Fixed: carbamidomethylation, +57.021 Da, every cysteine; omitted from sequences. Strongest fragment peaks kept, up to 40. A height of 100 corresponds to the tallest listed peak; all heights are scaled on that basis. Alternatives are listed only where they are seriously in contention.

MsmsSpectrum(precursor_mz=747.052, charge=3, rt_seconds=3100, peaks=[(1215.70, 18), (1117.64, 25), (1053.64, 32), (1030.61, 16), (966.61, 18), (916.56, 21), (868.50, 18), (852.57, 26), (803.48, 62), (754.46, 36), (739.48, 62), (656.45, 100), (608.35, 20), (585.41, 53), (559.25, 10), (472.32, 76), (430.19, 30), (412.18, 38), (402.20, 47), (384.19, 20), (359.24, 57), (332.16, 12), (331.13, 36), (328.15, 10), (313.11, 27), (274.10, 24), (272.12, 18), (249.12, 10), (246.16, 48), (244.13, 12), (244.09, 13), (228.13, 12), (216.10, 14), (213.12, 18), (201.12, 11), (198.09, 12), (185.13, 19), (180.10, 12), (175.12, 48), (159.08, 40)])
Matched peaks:
* 175.12 = y1 +R
* 246.16 = y2 +A
* 359.24 = y3 +L
* 472.32 = y4 +L
* 585.41 = y5 +L
* 656.45 = y6 +A
* 803.48 = y7 +M(+15.99)
* 916.56 = y8 +L
* 1030.61 = y9 +N
* 1117.64 = y10 +S
* 159.08 = b2 +SA
* 274.10 = b3 +D
* 331.13 = b4 +G
* 430.19 = b5 +V
* 739.48 = y7-CH4SO
* 852.57 = y8-CH4SO
* 966.61 = y9-CH4SO
* 1053.64 = y10-CH4SO
* 313.11 = b4-H2O
* 412.18 = b5-H2O
* 559.25 = b6-H2O
* 402.20 = a5
* 185.13 = internal AL
* 198.09 = internal QS-H2O
* 216.10 = internal QS
* 228.13 = internal NL
* 244.09 = internal ADG
* 249.12 = internal FT
* 272.12 = internal DGV
* 332.16 = internal LM(+15.99)A
Leading candidate: SADGVFTTGGTQSNLM(+15.99)ALLLAR
Reliability: 99%
PTMs: oxidation on M16
Molecular formula: C95H159N27O33S
Theoretical neutral mass: 2238.1314 Da
Intensity explained: 85%
Cleavages seen: 14 of 21
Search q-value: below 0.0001
Organism: Aliivibrio salmonicida

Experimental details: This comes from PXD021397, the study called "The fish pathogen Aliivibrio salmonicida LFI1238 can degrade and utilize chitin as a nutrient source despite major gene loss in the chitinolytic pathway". Sample: Aliivibrio salmonicida LFI1238. Sample details: strain: LFI1238; medium: minimal medium with 1% beta-chitin as sole carbon source; time: mid-exponential phase. Protease for the digest: trypsin. Mass spectrometer: Q Exactive. Fragmentation method: HCD.